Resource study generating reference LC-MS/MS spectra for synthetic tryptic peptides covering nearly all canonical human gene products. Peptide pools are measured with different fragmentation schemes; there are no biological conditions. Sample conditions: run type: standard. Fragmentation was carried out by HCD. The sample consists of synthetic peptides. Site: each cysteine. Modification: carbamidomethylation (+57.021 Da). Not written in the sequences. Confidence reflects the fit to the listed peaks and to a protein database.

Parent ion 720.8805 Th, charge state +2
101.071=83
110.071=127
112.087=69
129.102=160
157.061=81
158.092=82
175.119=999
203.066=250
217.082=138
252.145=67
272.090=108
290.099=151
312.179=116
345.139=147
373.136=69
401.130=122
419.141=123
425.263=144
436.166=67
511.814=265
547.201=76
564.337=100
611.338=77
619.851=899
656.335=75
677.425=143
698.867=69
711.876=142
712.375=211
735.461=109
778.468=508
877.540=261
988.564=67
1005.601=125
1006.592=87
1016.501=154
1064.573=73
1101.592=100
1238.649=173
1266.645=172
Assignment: SDSEQVTLRIHR
Posterior probability: 0.99
Next best: none found
Formula: C59H101N21O21; Monoisotopic mass: 1439.7481 Da; Share of listed intensity explained: 85%; Cleavages seen: 7 of 11
Ions assigned: 101.071 imm. Q, 110.071 imm. H, 112.087 imm. R-NH3, 158.092 y1-NH3, 175.119 y1, 203.066 b2, 217.082 int SE, 272.090 b3-H2O, 290.099 b3, 312.179 y2, 345.139 int SEQ, 401.130 b4-H2O, 419.141 b4, 425.263 y3, 511.814 y8++, 547.201 b5, 564.337 y4-NH3, 611.338 y10-NH3++, 619.851 y10++, 677.425 y5-NH3, 711.876 precursor-H2O++, 712.375 precursor-NH3++, 778.468 y6-NH3, 877.540 y7-NH3, 1005.601 y8-NH3, 1016.501 b9, 1238.649 a11, 1266.645 b11